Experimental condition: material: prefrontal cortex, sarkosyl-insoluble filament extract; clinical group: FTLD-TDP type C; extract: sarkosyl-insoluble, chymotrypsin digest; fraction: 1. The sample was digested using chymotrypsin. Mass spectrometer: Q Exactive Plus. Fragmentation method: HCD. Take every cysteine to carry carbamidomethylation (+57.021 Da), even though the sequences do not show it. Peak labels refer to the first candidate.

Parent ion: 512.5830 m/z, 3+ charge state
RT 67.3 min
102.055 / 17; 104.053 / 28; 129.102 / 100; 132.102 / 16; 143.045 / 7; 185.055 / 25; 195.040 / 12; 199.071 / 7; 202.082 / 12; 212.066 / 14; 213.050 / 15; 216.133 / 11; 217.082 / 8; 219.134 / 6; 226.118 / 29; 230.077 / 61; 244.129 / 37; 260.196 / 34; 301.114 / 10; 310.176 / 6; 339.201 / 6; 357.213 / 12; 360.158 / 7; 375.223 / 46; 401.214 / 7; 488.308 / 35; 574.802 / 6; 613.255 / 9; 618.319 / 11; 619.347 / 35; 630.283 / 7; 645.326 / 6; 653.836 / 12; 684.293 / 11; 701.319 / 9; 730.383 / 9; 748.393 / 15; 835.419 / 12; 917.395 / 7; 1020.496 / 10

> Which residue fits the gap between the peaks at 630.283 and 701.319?
Gap 71.036: alanine (A), residue mass 71.037.

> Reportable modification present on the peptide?
No, none.

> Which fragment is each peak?
102.055 [imm E] | 104.053 [imm M] | 132.102 [y(1)] | 199.071 [internal SE-H2O] | 202.082 [a(2)] | 212.066 [b(2)-H2O] | 213.050 [b(2)-NH3] | 216.133 [internal SK] | 217.082 [internal SE] | 230.077 [b(2)] | 244.129 [internal DK] | 260.196 [y(2)] | 301.114 [b(3)] | 310.176 [y(5)++] | 357.213 [y(3)-H2O] | 360.158 [internal MID] | 375.223 [y(3)] | 401.214 [internal NASK] | 488.308 [y(4)] | 574.802 [y(10)++] | 613.255 [b(6)-NH3] | 618.319 [y(11)++] | 619.347 [y(5)] | 630.283 [b(6)] | 645.326 [y(12)-NH3++] | 653.836 [y(12)++] | 684.293 [b(7)-NH3] | 701.319 [b(7)] | 730.383 [y(6)-H2O] | 748.393 [y(6)] | 835.419 [y(7)] | 917.395 [b(9)] | 1020.496 [y(9)]

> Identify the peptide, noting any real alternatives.
DNASKNASEMIDKL, probability 99%

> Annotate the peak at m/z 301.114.
The peak at m/z 301.114 belongs to b(3), i.e. the first 3 residues (DNA), charge 1+.

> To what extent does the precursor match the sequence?
Expected m/z 512.5839; deviation -1.7 ppm.

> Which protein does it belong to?
ATP synthase F(1) complex subunit gamma, mitochondrial (ATP5F1C, P36542), residues 258 to 271.